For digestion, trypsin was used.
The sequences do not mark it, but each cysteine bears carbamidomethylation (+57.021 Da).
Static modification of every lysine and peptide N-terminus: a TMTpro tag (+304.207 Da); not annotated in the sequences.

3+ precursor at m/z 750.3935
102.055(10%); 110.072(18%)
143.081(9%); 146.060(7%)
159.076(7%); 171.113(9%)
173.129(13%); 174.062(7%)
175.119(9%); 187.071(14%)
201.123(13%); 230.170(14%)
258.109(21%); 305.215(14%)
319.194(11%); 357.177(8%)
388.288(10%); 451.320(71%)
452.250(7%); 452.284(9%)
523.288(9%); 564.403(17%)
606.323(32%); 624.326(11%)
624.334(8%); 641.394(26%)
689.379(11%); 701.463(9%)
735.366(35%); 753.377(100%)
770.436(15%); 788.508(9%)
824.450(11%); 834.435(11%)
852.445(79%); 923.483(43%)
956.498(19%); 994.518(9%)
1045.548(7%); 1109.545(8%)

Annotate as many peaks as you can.
immonium E at 102.055, internal AA at 143.081, internal AD-CO at 159.076, internal VA at 171.113, internal AD at 187.071, internal AAD at 258.109, intact tag at 305.215, internal VAAD at 357.177, y1 at 451.320, b1 at 452.250, b2 at 523.288, b3-H2O at 606.323, b3 at 624.334, y2 at 641.394, b4-CH4SO at 689.379, b4-H2O at 735.366, b4 at 753.377, y3 at 770.436, a5 at 824.450, b5-H2O at 834.435, b5 at 852.445, b6 at 923.483, y5 at 956.498, b7 at 994.518, b8-CH4SO at 1045.548, b8 at 1109.545

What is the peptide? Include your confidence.
- M[Oxidation]ATEVAADALGEEW[Trp->Kynurenin]K (good)